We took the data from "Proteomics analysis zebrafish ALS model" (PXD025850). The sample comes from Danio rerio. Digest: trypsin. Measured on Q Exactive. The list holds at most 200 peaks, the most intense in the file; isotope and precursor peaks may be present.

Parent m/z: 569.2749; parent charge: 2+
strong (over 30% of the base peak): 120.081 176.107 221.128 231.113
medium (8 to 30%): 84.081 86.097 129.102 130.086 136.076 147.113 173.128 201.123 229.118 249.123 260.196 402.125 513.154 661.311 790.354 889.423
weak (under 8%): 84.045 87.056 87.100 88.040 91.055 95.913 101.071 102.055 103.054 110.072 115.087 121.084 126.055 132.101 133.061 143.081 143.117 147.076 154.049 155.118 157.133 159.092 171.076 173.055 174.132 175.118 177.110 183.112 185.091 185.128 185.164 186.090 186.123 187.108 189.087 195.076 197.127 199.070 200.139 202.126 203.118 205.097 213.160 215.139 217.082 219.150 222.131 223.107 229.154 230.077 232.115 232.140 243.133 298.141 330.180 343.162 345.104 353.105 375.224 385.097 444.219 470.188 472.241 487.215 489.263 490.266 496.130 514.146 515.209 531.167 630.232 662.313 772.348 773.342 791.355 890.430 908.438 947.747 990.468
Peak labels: 147.11: y1 | 260.20: y2 | 375.22: y3 | 489.26: y4 | 661.31: y6 | 790.35: y7 | 889.42: y8 | 990.47: y9 | 249.12: b2 | 129.10: y1-H2O | 130.09: y1-NH3 | 472.24: y4-NH3 | 772.35: y7-H2O | 231.11: b2-H2O | 330.18: b3-H2O | 221.13: a2 | 173.06: int(GD) | 173.13: int(TV-CO) | 183.11: int(TV-H2O) | 201.12: int(TV) | 229.12: int(VE) | 230.08: int(DN) | 343.16: int(NDI) | 345.10: int(DND) | 402.13: int(GDND) | 84.05: immonium E-H2O | 84.08: immonium K-NH3 | 86.10: immonium L/I | 87.06: immonium N | 88.04: immonium D | 102.06: immonium E | 120.08: immonium F | 87.10: immonium L/I isotope | 121.08: immonium F isotope | 174.13: int(TV-CO) isotope | 202.13: int(TV) isotope | 222.13: a2 isotope | 232.12: b2-H2O isotope | 490.27: y4 isotope | 662.31: y6 isotope | 791.36: y7 isotope | 890.43: y8 isotope
Call: FTVEGDNDIK (very strong, 99%)
Modifications: none
Theoretical neutral mass: 1136.5350 Da
Intensity explained: 72%
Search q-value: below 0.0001
Protein's organism: Danio rerio